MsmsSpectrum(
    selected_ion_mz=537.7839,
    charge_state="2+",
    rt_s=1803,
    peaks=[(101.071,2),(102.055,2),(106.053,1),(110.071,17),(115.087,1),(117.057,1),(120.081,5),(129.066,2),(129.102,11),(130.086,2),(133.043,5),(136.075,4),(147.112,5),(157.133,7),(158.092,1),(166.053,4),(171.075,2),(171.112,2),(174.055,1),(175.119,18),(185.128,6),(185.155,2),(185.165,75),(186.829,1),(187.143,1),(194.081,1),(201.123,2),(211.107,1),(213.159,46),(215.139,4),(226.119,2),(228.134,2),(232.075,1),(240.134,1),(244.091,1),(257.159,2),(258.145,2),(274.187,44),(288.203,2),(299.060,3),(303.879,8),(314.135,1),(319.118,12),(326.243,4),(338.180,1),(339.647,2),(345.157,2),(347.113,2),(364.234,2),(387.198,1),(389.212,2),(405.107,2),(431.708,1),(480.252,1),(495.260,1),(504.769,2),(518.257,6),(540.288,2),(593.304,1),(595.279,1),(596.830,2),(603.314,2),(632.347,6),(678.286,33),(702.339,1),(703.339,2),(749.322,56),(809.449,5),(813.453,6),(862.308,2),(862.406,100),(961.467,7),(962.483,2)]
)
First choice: LVLAC(cam)EDVR, probability 99%
Modifications: carbamidomethylation on C5; Backbone bonds with an ion: 8 of 8
Annotated peaks:
102.055  immonium E
133.043  immonium C(cam)
157.133  internal LA-CO
158.092  y1-NH3
175.119  y1
185.128  internal LA
185.165  a2
213.159  b2
232.075  internal AC(cam)
257.159  y2-NH3
274.187  y2
326.243  b3
339.647  y5^2
345.157  internal LAC(cam)
389.212  y3
405.107  internal C(cam)ED
431.708  y7^2
518.257  y4
678.286  y5
749.322  y6
862.406  y7
961.467  y8

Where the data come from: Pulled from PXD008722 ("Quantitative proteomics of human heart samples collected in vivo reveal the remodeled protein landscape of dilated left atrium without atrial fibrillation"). Taxon: Homo sapiens. The sample: material: right atrium biopsy; clinical group: mitral valve regurgitation; fraction: 1. For digestion, trypsin was used. Peptides were fragmented with HCD and the spectra were recorded on Q Exactive.